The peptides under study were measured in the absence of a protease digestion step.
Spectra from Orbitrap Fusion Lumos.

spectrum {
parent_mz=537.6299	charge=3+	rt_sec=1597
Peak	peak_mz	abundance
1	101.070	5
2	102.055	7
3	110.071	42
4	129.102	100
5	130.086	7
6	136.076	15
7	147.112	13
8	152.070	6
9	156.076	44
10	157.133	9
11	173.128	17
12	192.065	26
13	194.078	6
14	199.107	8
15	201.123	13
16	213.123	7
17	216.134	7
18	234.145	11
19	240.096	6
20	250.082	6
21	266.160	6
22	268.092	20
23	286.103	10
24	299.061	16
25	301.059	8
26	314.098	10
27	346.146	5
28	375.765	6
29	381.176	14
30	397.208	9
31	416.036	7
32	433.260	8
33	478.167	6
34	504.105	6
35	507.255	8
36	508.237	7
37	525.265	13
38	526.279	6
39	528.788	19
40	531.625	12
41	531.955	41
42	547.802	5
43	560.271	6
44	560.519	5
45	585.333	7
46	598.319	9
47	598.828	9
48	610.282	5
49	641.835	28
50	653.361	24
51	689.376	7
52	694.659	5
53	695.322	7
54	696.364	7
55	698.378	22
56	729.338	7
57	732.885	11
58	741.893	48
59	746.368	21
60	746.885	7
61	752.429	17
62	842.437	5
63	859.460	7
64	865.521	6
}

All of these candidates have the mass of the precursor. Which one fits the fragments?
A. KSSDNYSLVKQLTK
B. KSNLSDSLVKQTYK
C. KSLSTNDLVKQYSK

Option C. The b and y ion matches total 5 for A, 5 for B and 18 for C.

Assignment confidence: almost certain, 99%
Peak assignments: [(147.112, "y(1)"), (234.145, "y(2)"), (397.208, "y(3)"), (199.107, "y(3)++"), (525.265, "y(4)"), (653.361, "y(5)"), (752.429, "y(6)"), (865.521, "y(7)"), (433.260, "y(7)++"), (598.319, "y(10)++"), (641.835, "y(11)++"), (698.378, "y(12)++"), (741.893, "y(13)++"), (216.134, "b(2)"), (746.368, "b(7)"), (859.460, "b(8)"), (689.376, "b(12)++"), (732.885, "b(13)++"), (129.102, "y(1)-H2O"), (130.086, "y(1)-NH3"), (507.255, "y(4)-H2O"), (508.237, "y(4)-NH3"), (729.338, "b(7)-NH3"), (531.625, "precursor-H2O+++"), (531.955, "precursor-NH3+++"), (173.128, "int SL-CO"), (201.123, "int SL"), (101.070, "imm. Q"), (136.076, "imm. Y")]